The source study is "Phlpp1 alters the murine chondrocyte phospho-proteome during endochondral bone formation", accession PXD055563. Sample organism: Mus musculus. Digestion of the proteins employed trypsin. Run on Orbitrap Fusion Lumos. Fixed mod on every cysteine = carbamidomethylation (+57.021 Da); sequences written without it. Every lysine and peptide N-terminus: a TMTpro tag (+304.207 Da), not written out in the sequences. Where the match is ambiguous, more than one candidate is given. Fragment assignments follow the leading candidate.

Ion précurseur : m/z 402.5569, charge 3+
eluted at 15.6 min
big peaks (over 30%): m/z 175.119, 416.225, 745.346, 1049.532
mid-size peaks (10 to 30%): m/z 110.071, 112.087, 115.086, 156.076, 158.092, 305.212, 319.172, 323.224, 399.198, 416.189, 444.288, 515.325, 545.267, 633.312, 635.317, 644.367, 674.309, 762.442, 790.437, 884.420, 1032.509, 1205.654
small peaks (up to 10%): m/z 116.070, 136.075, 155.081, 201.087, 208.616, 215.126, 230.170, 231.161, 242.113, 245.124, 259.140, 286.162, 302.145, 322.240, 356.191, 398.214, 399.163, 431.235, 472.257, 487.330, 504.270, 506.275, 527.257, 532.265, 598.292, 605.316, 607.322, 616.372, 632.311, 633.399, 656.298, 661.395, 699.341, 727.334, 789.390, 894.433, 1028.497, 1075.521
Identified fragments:
y1: 175.119
y3: 319.172
y4: 416.225
y4^2: 208.616
y5: 545.267
y6: 674.309
y7: 745.346
b1^2: 231.161
b3: 661.395
b4: 790.437
y1-NH3: 158.092
y2-NH3: 245.124
y3-NH3: 302.145
y4-H2O: 398.214
y4-NH3: 399.198
y5-H2O: 527.257
y6-H2O: 656.298
y7-H2O: 727.334
b2-NH3: 515.325
b3-NH3: 644.367
a3: 633.399
a4: 762.442
prec: 1205.654
internal-PG: 155.081
internal-AE: 201.087
internal-PGS: 242.113
Imm-R-NH3: 112.087
intact tag: 305.212
Candidates:
* RAEEPGSR, very strong, 99%
Chemical formula: C43[13C]7H85N15[15N]2O17; Precursor error: +0.3 ppm; Backbone bonds with an ion: 6 of 7; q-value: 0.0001; Protein: Protein PRRC2A (Prrc2a, Q7TSC1); Protein's organism: Mus musculus; Precursor neutral mass: 1204.649 Da